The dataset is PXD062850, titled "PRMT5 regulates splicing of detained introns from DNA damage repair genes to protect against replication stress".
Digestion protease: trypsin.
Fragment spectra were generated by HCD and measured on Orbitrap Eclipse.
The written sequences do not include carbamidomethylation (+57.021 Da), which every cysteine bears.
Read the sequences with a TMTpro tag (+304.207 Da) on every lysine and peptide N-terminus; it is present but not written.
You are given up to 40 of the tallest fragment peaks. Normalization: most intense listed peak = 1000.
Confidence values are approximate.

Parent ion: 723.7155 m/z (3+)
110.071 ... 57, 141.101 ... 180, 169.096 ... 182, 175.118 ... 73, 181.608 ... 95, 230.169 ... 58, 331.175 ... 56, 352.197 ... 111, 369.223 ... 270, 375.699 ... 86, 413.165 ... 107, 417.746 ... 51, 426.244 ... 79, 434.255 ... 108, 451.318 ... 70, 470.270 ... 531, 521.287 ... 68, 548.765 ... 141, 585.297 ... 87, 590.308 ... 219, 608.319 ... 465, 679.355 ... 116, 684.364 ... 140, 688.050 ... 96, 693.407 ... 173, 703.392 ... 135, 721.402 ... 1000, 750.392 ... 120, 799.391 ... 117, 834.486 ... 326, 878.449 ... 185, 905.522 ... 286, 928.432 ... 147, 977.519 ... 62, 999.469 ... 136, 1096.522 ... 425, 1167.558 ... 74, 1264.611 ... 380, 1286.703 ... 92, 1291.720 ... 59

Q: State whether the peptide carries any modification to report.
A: Nope.

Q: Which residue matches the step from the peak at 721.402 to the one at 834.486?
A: The residue mass of leucine or isoleucine (L/I) is 113.084, which matches the gap of 113.084.

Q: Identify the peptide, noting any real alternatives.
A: ESSIIAPAPAEDVDTPPR - 99%

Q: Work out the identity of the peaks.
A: int. AP-CO = 141.101; int. AP = 169.096; y1 = 175.118; y3-NH3 = 352.197; y3 = 369.223; int. PAED = 413.165; b1 = 434.255; y4 = 470.270; b2 = 521.287; y10^2 = 548.765; y5 = 585.297; b3-H2O = 590.308; b3 = 608.319; y6 = 684.364; a4 = 693.407; b4-H2O = 703.392; b4 = 721.402; y7 = 799.391; b5 = 834.486; b6 = 905.522; y8 = 928.432; y9 = 999.469; y10 = 1096.522; y11 = 1167.558; y12 = 1264.611

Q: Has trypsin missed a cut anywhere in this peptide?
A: No, none.

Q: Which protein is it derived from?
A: Histone-lysine N-methyltransferase EZH2 (EZH2, Q15910), residues 473 to 490.

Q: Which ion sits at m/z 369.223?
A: Assignment for m/z 369.223: y3, i.e. the last 3 residues (PPR), charge 1+.